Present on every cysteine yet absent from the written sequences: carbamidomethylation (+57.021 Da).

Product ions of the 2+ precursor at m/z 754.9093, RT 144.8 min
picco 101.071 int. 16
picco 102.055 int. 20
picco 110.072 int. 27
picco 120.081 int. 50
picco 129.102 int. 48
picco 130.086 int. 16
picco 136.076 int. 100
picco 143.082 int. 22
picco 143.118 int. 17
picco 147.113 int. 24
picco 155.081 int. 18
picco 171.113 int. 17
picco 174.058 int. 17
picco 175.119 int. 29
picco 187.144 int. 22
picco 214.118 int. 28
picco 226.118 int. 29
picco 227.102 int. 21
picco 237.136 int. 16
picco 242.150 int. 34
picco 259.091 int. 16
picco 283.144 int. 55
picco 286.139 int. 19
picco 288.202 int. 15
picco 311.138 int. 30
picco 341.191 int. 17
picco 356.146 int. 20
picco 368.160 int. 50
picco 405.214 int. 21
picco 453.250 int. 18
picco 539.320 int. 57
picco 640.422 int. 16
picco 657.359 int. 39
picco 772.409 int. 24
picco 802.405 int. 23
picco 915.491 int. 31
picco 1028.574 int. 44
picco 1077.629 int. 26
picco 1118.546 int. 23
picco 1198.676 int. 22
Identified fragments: y1 +K at 147.113, y7 at 802.405, y8 +L at 915.491, y9 +L at 1028.574, y11 +GI at 1198.676, b2 +YF at 311.138, b3 +G at 368.160, y1-H2O at 129.102, y1-NH3 at 130.086, b10-NH3 at 1118.546, a2 at 283.144, int GI-CO at 143.118, int GI at 171.113, int QL at 242.150, immonium Q at 101.071, immonium F at 120.081, immonium Y at 136.076
Best hit: YFGILLDQGQLNK (prob. 99%)
Modifications: none
Molecular formula: C70H109N17O20
Theoretical neutral mass: 1507.8035 Da
Precursor mass error: +0.4 ppm
Bonds covered: 6 of 12
Cleavage: one end was not made by the enzyme
Order taken from the database: Y1-F2, D7-N12

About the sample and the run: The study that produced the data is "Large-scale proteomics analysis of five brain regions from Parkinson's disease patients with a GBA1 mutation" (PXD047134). Species of origin: Homo sapiens. Digestion was done with trypsin. Instrument: Q Exactive HF; fragmentation: HCD.